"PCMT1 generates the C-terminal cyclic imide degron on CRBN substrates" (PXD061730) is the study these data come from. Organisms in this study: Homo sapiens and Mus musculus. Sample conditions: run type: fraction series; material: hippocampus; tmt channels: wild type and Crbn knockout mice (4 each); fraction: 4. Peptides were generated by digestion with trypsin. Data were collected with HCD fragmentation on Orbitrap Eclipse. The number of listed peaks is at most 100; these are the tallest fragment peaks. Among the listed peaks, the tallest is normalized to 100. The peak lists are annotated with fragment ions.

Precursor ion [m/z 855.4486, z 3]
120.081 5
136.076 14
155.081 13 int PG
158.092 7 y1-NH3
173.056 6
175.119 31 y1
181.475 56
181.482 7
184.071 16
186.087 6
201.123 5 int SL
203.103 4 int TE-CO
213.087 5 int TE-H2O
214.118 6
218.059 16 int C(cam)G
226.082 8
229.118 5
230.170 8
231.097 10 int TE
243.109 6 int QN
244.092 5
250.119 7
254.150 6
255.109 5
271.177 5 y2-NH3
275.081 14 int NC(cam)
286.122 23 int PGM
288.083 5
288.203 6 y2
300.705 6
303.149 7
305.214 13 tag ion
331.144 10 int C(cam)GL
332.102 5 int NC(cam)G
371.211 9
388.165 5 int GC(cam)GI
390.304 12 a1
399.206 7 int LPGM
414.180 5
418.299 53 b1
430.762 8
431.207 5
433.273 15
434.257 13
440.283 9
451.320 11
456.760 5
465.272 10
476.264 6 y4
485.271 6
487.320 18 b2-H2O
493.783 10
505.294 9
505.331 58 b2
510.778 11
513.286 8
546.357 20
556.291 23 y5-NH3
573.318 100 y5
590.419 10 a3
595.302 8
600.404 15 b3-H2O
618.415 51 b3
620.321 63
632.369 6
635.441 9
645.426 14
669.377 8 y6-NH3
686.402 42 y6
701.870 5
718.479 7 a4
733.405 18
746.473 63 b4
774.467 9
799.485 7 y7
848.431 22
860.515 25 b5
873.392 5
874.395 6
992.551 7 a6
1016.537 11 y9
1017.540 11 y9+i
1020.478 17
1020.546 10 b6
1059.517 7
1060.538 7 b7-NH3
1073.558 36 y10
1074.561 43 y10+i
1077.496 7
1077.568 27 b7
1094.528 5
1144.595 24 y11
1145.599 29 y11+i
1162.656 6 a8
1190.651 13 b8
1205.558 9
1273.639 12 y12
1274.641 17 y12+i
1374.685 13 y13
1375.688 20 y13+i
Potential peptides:
* (tmtpro)-LSLQNC(cam)GLTEAGC(cam)GILPGMLR (99%)
Mods: a TMTpro tag on the N-terminus, carbamidomethylation on C6 and carbamidomethylation on C13
Bonds covered: 18 of 20
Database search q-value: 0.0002
Observed mass: 2563.324 Da
Residues the ladder does not order: C13-G14, G18-M19